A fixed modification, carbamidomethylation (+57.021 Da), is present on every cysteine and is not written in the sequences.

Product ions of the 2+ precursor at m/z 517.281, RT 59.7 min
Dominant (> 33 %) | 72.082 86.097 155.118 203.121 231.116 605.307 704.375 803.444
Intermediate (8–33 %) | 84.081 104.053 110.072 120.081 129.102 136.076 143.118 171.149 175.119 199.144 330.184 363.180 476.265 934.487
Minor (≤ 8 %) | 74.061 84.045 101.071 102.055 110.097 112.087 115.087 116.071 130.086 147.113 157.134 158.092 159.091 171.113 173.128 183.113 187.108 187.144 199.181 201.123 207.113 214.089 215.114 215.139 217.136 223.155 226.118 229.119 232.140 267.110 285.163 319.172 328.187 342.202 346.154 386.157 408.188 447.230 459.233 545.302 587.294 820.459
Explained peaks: 175.119 is y1, 232.140 is y2, 363.180 is y3, 476.265 is y4, 605.307 is y5, 704.375 is y6, 803.444 is y7, 934.487 is y8, 231.116 is b2, 330.184 is b3, 158.092 is y1-NH3, 215.114 is y2-NH3, 346.154 is y3-NH3, 587.294 is y5-H2O, 203.121 is a2, 171.149 is int. VV-CO, 199.144 is int. VV, 201.123 is int. VE-CO, 229.119 is int. VE, 328.187 is int. VVE, 342.202 is int. VEI, 72.082 is immonium V, 84.045 is immonium E-H2O, 86.097 is immonium L/I, 102.055 is immonium E, 104.053 is immonium M, 112.087 is immonium R-NH3
What it could be:
  VMVVEIMGR	99%
Modified residues: none
Monoisotopic mass: 1032.5460 Da
Cleavages seen: 8 of 8
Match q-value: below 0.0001
Protein: ATP-dependent 6-phosphofructokinase (pfkA, Q1D577)
Residues: 175-183
Neutral mass: 1032.547 Da
Residues the ladder does not order: none

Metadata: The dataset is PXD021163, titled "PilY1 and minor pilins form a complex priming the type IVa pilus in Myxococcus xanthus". The sample derives from Myxococcus xanthus DK 1622. Experimental condition: strain: DK1622 derivative. Protease for the digest: trypsin. Data acquired on Q Exactive.